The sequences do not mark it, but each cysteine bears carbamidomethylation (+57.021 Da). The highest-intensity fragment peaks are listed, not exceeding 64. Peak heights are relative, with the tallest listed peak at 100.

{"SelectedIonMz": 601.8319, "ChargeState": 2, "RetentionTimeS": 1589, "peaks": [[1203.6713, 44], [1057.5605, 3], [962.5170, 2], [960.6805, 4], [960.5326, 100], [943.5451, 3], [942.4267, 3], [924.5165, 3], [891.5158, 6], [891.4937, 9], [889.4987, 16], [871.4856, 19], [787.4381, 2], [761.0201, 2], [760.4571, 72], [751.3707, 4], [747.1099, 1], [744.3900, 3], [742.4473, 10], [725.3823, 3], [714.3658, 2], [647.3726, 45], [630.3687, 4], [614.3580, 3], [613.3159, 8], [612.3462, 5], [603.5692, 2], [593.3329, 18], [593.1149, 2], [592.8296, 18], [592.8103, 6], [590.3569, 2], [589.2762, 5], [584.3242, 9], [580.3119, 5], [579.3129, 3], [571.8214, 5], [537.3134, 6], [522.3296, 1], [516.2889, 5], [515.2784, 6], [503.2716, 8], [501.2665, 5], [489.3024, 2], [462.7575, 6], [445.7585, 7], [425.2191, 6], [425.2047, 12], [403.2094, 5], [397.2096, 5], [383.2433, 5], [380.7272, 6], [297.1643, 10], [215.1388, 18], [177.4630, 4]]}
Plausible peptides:
* ELAELGTDKVK (confidence 0.99)
PTMs: none
Monoisotopic mass: 1201.6554 Da
Precursor error: -5.1 ppm
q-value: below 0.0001
Source protein: Carboxypeptidase Q (Fjoh_3518, A5FE42)
Precursor neutral mass: 1201.649 Da
Peak annotations: a2 at 215.1388; y7 2+ at 380.7272; b4-H2O at 425.2047; y4 at 489.3024; y10 2+ at 537.3134; y5 at 590.3569; precursor-H2O 2+ at 592.8296; precursor-H2O 2+ 13C at 593.3329; b6 at 613.3159; y6 at 647.3726; b7 at 714.3658; y7-H2O at 742.4473; y7 at 760.4571; y8-H2O at 871.4856; y8 at 889.4987; y9 at 960.5326

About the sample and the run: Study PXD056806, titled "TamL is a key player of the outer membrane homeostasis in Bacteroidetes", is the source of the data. The sample originates from Flavobacterium johnsoniae. Enzyme used for proteolysis: trypsin. The instrument was timsTOF Pro.